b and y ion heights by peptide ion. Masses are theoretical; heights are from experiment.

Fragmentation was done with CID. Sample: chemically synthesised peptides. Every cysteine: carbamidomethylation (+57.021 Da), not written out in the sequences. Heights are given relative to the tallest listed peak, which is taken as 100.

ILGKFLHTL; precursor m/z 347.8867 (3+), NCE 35
185.608   2 [y3++]
227.175   13 [b2+]
233.150   3 [y2+]
315.684   2 [y5++]
370.208   1 [y3+]
408.242   100 [y7++]
455.779   13 [b8++]
464.784   71 [y8++]
630.361   2 [y5+]

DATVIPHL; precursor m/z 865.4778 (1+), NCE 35
269.161   7 [y2+]
366.214   100 [y3+]
387.187   5 [b4+]
479.298   9 [y4+]
500.271   4 [b5+]
578.366   3 [y5+]
597.324   2 [b6+]
679.414   3 [y6+]
734.383   12 [b7+]
750.451   11 [y7+]

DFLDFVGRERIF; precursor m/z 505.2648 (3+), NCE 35
263.103   20 [b2+]
376.187   5 [b3+]
389.222   5 [y6++]
438.756   3 [y7++]
475.740   1 [b8++]
491.214   2 [b4+]
512.290   6 [y8++]
569.804   46 [y9++]
626.346   100 [y10++]
674.854   2 [b11++]

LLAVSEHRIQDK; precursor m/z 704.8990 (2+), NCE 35
227.175   8 [b2+]
262.140   5 [y2+]
298.213   14 [b3+]
390.198   5 [y3+]
398.725   5 [y6++]
484.313   19 [b5+]
503.282   8 [y4+]
506.762   5 [y8++]
510.303   3 [b9++]
556.296   14 [y9++]
574.333   14 [b10++]
591.815   32 [y10++]
613.356   3 [b6+]
631.846   100 [b11++]
648.357   11 [y11++]
659.383   19 [y5+]
750.414   8 [b7+]
796.442   27 [y6+]
906.516   11 [b8+]
925.485   11 [y7+]
1012.517   35 [y8+]
1019.600   19 [b9+]
1111.585   5 [y9+]
1147.658   8 [b10+]
1182.623   8 [y10+]
1262.685   8 [b11+]

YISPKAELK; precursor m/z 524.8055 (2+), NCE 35
260.197   38 [y2+]
277.155   17 [b2+]
294.689   2 [y5++]
343.216   2 [y6++]
364.187   9 [b3+]
386.732   63 [y7++]
443.274   5 [y8++]
460.277   3 [y4+]
588.372   2 [y5+]
589.334   1 [b5+]
685.424   34 [y6+]
772.456   100 [y7+]
789.414   59 [b7+]
885.540   3 [y8+]
902.498   7 [b8+]